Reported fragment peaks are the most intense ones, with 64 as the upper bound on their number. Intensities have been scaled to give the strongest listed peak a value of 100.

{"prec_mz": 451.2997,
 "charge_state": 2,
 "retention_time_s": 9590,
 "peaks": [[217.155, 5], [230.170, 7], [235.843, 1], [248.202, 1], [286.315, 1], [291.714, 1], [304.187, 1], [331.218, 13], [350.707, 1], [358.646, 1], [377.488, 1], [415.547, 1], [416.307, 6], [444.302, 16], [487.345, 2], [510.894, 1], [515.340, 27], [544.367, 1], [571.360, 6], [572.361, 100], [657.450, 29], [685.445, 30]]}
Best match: [TMT6plex]-TLAGLVV
Estimated probability: 90%
Alternatives: [TMT6plex]-TIAGLVV - 5%
PTMs: a TMT 6/10/11-plex tag on the N-terminus
Formula: C39[13C]4H77N8[15N]O11
Calculated monoisotopic mass: 900.5847 Da
Mass error: +0.2 ppm
Explained intensity: 93%
Bond coverage: 5 of 6
What each peak is for the leading candidate: 217.16 [y_2] | 331.22 [b_1] | 444.30 [b_2] | 515.34 [b_3] | 572.36 [b_4] | 685.45 [b_5] | 416.31 [a_2] | 487.35 [a_3] | 544.37 [a_4] | 657.45 [a_5] | 230.17 [tag ion]

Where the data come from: The sample is from Homo sapiens. The sample: material: lung tissue; clinical group: never-smoker lung adenocarcinoma without EGFR or ALK alteration; extract: tryptic peptides, high-pH reversed-phase fraction, global proteome; fraction: 12. The protein sample was treated with trypsin for digestion. Fragment spectra were generated by HCD and measured on Q Exactive.